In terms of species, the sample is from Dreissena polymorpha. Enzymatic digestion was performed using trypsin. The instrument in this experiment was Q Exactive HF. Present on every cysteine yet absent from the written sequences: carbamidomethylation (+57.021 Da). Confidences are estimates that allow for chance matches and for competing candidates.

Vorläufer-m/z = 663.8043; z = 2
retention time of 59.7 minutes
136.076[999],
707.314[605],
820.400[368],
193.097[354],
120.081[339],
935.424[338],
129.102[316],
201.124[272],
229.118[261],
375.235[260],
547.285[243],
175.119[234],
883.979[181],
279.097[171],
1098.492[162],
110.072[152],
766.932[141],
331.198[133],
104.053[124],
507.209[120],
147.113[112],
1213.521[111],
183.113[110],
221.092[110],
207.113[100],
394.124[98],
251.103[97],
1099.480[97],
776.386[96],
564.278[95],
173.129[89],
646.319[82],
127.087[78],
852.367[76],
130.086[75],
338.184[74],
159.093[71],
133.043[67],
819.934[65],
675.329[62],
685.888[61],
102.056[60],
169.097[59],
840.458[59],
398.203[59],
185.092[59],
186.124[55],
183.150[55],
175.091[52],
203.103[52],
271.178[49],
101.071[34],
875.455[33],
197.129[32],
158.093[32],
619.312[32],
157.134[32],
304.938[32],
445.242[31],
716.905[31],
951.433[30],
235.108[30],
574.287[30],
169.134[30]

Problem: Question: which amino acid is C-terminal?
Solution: Arginine (R).

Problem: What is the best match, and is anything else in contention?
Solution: LDYDICGDSLR
Est. probability: 0.99

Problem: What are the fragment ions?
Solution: y1 at 175.119, y3 at 375.235, y5 at 547.285, y6 at 707.314, y7 at 820.400, y8 at 935.424, y9 at 1098.492, y10 at 1213.521, b2 at 229.118, b4 at 507.209, y1-NH3 at 158.093, y2-NH3 at 271.178, a2 at 201.124, int. DY-CO at 251.103, int. DY at 279.097, int. DYD at 394.124, immonium C(cam) at 133.043, immonium Y at 136.076

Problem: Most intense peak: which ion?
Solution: You are looking at immonium Y at m/z 136.076, which corresponds to the immonium ion of tyrosine.